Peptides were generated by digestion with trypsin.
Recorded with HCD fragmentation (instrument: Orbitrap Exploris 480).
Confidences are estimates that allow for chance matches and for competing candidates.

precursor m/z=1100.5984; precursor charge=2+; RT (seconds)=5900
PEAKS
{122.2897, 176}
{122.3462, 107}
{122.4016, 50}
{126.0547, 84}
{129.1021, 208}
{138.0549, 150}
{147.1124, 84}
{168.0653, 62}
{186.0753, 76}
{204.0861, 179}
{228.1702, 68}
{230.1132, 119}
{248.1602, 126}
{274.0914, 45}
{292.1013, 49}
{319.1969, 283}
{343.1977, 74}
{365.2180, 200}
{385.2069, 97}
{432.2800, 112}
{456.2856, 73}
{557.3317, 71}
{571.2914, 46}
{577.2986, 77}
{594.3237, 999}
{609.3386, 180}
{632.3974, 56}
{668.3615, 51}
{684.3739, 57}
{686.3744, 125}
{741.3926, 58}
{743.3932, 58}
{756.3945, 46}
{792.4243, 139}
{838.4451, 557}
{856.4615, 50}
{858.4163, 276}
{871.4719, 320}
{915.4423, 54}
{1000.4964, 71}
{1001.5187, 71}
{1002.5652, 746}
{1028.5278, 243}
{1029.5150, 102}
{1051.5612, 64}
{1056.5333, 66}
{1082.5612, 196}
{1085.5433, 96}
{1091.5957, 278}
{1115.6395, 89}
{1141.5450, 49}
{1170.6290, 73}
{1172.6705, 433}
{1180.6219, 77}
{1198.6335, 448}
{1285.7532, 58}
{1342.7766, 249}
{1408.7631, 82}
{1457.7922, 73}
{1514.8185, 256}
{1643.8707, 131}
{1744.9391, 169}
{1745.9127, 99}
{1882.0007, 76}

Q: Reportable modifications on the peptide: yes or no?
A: The answer is yes: carbamidomethylation on C15.

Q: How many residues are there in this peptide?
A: Number of residues: 21.

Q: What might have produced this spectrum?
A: VKDLTEGDGLGLPIC[Carbamidomethyl]SLIATK
How sure: high, 99%

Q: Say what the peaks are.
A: {"147.11": "y1", "248.16": "y2", "319.20": "y3", "432.28": "y4", "632.40": "y6", "792.42": "y7", "1002.57": "y9", "1115.64": "y10", "1172.67": "y11", "1285.75": "y12", "1342.78": "y13", "1457.79": "y14", "1514.82": "y15", "1643.87": "y16", "1744.94": "y17", "228.17": "b2", "343.20": "b3", "456.29": "b4", "557.33": "b5", "686.37": "b6", "743.39": "b7", "858.42": "b8", "915.44": "b9", "1028.53": "b10", "1085.54": "b11", "1198.63": "b12", "1408.76": "b14", "1882.00": "b18", "129.10": "y1-H2O", "668.36": "b6-H2O", "1180.62": "b12-H2O", "1170.63": "a12", "1091.60": "parent-H2O(2+)", "571.29": "internal PIC[Carbamidomethyl]SL", "684.37": "internal PIC[Carbamidomethyl]SLI"}

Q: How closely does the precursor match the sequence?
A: That is an error of +0.1 ppm, since the calculated m/z is 1100.5983.

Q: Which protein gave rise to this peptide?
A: histidine kinase (DW712_17335, A0A414L5G2, Bacteroides intestinalis), residues 459 to 479; number of other genes with the same peptide: 4.

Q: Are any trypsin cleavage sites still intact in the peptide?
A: Missed sites: 1, after K2.

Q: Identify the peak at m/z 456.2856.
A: Peak at m/z 456.2856, assigned b4: the first 4 residues (VKDL), charge 1+.